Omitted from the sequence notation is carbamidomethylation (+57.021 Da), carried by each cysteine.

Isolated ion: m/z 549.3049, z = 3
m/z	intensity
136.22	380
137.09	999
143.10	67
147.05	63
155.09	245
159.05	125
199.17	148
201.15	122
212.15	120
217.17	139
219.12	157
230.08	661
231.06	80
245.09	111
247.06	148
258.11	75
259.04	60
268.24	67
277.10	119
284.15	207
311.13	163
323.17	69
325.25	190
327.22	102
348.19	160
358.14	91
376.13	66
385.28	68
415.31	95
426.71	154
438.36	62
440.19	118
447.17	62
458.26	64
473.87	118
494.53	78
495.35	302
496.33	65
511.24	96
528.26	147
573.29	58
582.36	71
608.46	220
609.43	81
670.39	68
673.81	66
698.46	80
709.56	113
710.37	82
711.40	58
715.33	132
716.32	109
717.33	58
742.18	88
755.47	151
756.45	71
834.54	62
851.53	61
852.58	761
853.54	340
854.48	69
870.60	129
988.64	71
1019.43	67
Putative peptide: YM[Oxidation]EAFK[Label:13C(6)15N(2)]PFLGIGLK[Label:13C(6)15N(2)]
P(correct): 0.99
Modifications: oxidation on M2, a heavy SILAC label on K6 and a heavy SILAC label on K14
Molecular formula: C67[13C]12H120N12[15N]4O19S
Share of listed intensity explained: 49%
Cleavages seen: 13 of 13
Organism: Homo sapiens
Neutral mass: 1644.893 Da
Stretches of unproven order: none
Ions assigned:
136.22,imm Y
137.09,y1-H2O
155.09,y1
268.24,y2
311.13,b2
325.25,y3
426.71,y8++
438.36,y4
440.19,b3
495.35,y5
496.33,y5 13C
511.24,b4
608.46,y6
609.43,y6 13C
742.18,y13++
755.47,y7
756.45,y7 13C
852.58,y8
853.54,y8 13C
988.64,y9

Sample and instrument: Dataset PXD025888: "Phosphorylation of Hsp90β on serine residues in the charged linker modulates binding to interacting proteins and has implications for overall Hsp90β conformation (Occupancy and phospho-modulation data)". The sample derives from Homo sapiens. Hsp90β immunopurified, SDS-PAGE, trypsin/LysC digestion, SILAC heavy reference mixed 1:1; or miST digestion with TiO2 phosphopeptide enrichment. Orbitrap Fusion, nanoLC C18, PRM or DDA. Mass spectrometer: Orbitrap Fusion. Fragment m/z values are accurate only to about 0.5.